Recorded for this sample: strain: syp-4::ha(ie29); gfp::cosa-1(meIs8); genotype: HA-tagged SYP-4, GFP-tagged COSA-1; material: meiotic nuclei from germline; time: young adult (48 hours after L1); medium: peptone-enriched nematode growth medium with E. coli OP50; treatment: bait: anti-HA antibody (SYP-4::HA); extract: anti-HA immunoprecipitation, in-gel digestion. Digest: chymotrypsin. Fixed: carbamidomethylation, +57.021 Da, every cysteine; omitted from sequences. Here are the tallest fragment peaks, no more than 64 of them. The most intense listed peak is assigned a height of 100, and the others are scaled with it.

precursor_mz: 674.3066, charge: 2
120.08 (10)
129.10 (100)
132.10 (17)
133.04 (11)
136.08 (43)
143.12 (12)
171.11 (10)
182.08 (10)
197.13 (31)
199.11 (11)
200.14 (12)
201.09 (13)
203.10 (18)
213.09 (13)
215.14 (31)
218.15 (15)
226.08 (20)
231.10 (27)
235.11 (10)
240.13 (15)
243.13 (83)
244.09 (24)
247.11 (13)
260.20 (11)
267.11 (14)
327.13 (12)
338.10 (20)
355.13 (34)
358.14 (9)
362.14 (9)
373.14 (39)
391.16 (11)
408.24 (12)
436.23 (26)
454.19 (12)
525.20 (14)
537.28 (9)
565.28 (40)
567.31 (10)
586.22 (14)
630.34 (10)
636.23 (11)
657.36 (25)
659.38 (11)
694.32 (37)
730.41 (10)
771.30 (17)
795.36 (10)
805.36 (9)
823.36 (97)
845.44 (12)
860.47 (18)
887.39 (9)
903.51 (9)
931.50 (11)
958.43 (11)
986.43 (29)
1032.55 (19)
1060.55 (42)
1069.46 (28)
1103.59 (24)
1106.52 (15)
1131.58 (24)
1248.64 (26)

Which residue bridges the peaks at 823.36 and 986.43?
The spacing comes out at 163.07. That corresponds to tyrosine (Y), residue mass 163.06.

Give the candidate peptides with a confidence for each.
AVQHEEEYTEL
Match confidence: confident

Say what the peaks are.
823.36 (b7) | 243.13 (y2-18) | 136.08 (imm. Y) | 565.28 (b5) | 694.32 (b6) | 986.43 (b8) | 1069.46 (b9-18) | 436.23 (b4) | 132.10 (y1) | 525.20 (int. HEEE) | 143.12 (a2) | 408.24 (a4) | 958.43 (a8) | 795.36 (a7) | 171.11 (b2) | 537.28 (a5) | 805.36 (b7-18)